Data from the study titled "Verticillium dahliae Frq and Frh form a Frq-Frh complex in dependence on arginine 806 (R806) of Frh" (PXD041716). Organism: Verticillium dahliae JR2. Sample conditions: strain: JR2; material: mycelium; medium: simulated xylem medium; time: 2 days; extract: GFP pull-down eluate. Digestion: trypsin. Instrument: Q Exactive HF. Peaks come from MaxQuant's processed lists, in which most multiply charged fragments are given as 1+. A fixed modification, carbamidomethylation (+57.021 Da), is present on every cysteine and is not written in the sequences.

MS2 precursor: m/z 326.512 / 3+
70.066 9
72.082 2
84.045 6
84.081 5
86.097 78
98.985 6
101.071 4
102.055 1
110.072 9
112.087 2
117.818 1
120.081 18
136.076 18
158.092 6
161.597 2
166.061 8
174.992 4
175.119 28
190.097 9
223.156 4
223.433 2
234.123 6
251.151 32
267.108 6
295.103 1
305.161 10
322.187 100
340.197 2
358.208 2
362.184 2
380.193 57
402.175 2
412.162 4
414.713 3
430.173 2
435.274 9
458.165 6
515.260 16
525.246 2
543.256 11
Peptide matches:
1. IHEYLFR	95%
Mods: none; Molecular formula: C47H68N12O11; Matched intensity: 85%; Backbone bonds with an ion: 5 of 6; Protein: Plectin/eS10 N-terminal domain-containing protein (BJF96_g213, A0A2J8EG86); Residues: 11-17; Protein's organism: Verticillium dahliae; Precursor neutral mass: 976.514 Da; Order not fixed by the main ion series: I1-H2
Peak assignments:
m/z 175.119: y1
m/z 322.187: y2
m/z 161.597: y2^2
m/z 435.274: y3
m/z 251.151: b2
m/z 380.193: b3
m/z 543.256: b4
m/z 158.092: y1-17
m/z 305.161: y2-17
m/z 362.184: b3-18
m/z 525.246: b4-18
m/z 223.156: a2
m/z 515.260: a4
m/z 267.108: int. HE
m/z 412.162: int. HEY-18
m/z 430.173: int. HEY
m/z 84.045: imm. E-18
m/z 86.097: imm. L/I
m/z 102.055: imm. E
m/z 110.072: imm. H
m/z 112.087: imm. R-17
m/z 120.081: imm. F
m/z 136.076: imm. Y